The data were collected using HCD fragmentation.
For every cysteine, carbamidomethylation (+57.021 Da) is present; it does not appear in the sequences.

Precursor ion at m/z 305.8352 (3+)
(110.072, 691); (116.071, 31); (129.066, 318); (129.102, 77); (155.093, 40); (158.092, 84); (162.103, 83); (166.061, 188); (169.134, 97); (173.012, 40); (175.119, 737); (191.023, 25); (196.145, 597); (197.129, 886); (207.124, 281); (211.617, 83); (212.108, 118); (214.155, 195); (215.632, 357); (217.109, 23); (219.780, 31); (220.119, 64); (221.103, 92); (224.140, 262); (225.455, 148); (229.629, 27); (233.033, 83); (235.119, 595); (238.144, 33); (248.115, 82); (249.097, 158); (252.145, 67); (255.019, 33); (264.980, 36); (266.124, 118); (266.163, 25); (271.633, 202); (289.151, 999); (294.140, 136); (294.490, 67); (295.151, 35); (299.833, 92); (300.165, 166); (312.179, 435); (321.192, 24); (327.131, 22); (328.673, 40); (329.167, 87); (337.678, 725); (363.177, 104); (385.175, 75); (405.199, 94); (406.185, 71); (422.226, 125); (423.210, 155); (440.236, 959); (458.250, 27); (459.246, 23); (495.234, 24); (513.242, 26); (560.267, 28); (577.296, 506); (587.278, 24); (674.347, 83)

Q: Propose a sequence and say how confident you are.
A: QIPHQHR
Estimated probability: 99%
Other possibilities: n/a

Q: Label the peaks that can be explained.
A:
m/z 175.119: y1 +R
m/z 312.179: y2 +H
m/z 440.236: y3 +Q
m/z 577.296: y4 +H
m/z 289.151: y4^2+
m/z 674.347: y5 +P
m/z 337.678: y5^2+
m/z 225.455: y5^3+
m/z 158.092: y1-17
m/z 295.151: y2-17
m/z 422.226: y3-18
m/z 423.210: y3-17
m/z 212.108: y3-17^2+
m/z 560.267: y4-17
m/z 329.167: y5-17^2+
m/z 224.140: b2-18
m/z 321.192: b3-18
m/z 458.250: b4-18
m/z 229.629: b4-18^2+
m/z 214.155: a2
m/z 299.833: prec-18^3+
m/z 207.124: internal PH-28
m/z 235.119: internal PH
m/z 266.124: internal HQ
m/z 363.177: internal PHQ
m/z 110.072: imm H